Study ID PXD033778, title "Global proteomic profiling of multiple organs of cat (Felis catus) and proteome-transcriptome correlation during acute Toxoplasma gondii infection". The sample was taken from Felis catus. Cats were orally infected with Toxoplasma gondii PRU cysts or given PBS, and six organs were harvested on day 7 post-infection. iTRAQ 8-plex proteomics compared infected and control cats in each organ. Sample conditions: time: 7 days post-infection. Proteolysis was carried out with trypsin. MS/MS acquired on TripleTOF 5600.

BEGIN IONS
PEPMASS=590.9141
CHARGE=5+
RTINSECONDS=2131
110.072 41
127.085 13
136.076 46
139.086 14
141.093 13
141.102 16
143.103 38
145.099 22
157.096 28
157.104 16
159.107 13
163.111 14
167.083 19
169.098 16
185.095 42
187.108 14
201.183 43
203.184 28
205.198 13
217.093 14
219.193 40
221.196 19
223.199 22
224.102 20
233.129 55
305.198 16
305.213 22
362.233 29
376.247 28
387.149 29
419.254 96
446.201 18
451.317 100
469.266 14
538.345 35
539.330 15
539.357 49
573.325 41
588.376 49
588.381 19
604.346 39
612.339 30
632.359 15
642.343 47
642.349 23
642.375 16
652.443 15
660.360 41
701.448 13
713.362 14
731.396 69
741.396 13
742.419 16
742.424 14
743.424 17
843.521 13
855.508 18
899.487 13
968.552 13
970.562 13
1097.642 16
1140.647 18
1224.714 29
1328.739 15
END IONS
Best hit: (+304.21)-GGPGSAVSPYPSFNPSSDVAALHK(+304.21) (highly likely)
Mods: an iTRAQ 8-plex tag on the N-terminus and an iTRAQ 8-plex tag on K24 | Molecular formula: C118[13C]14H204N34[15N]2O40 | Calculated mass: 2949.5446 Da | Matched intensity: 37% | Observed mass: 2949.534 Da
Assignments: immonium H at 110.072 | immonium Y at 136.076 | intact tag at 305.213 | b1 at 362.233 | internal-PSSD at 387.149 | b2 at 419.254 | internal-PSFN at 446.201 | y1 at 451.317 | b4 at 573.325 | y2 at 588.376 | b5-H2O at 642.349 | b5 at 660.360 | b6 at 731.396 | b8-H2O at 899.487 | y10 at 1328.739